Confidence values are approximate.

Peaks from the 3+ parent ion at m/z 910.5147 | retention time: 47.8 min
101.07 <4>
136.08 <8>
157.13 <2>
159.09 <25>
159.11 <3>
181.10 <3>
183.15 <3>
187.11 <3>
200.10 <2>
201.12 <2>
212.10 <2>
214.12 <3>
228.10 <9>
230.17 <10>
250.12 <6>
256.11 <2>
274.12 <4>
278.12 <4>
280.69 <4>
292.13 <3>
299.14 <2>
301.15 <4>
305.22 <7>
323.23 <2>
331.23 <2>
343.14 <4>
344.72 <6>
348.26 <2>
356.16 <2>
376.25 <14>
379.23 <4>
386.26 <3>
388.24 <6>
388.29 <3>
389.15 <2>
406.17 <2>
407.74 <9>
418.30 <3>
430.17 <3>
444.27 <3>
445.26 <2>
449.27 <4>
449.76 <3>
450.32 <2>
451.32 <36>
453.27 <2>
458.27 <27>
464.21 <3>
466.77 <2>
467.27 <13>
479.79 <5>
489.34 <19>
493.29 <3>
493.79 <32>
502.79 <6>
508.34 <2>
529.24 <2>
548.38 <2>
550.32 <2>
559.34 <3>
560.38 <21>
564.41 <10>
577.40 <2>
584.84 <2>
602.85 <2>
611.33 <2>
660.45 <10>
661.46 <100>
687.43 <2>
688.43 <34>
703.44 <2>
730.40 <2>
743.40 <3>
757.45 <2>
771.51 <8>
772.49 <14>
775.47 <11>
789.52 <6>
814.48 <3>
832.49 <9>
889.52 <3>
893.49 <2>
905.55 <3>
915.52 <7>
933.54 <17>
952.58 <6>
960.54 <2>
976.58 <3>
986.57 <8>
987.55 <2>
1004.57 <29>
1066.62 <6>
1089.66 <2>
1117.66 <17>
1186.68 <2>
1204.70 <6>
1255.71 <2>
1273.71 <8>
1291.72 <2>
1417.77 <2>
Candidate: [TMTpro]-AIAQSGTAISSWSVNYQPLK[TMTpro] - confident, 99%
Theoretical neutral mass: 2728.5045 Da; Precursor mass error: +6.5 ppm; Share of listed intensity explained: 68%; Backbone bonds with an ion: 17 of 19; Organism: Mus musculus; Neutral mass: 2728.522 Da; Residues whose order the peaks leave open: W12-V14
Annotation:
ion	m/z
y3+	661.46
y1+	451.32
b4+	688.43
b8+	1004.57
W immonium	159.09
b3+	560.38
b2+	489.34
b7+	933.54
b9+	1117.66
y4-NH3+	772.49
b1+	376.25
b5+	775.47
y2+	564.41
b6+	832.49
b8-H2O+	986.57
b11-H2O+	1273.71
y4-H2O+	771.51
Y immonium	136.08
whole tag	305.22
b7-H2O+	915.52
NY-CO internal	250.12
b10+	1204.70
y4+	789.52
y5+	952.58
y6+	1066.62
Q immonium	101.07
SVN internal	301.15
SW internal	274.12
NY internal	278.12
SV-CO internal	159.11
a8+	976.58
SVNY internal	464.21
b6-H2O+	814.48
VN internal	214.12
YQ internal	292.13
SV internal	187.11
b8-NH3+	987.55
SW-H2O internal	256.11
b10-H2O+	1186.68
AQ internal	200.10
b11+	1291.72
a1+	348.26
b5-H2O+	757.45
NYQ internal	406.17
IS internal	201.12
a9+	1089.66
y3++	331.23

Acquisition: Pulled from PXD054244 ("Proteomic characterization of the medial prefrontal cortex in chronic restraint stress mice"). The sample originates from Mus musculus. Sample details: material: medial prefrontal cortex. The peptides result from digestion with trypsin. MS/MS acquired on Orbitrap Fusion Lumos.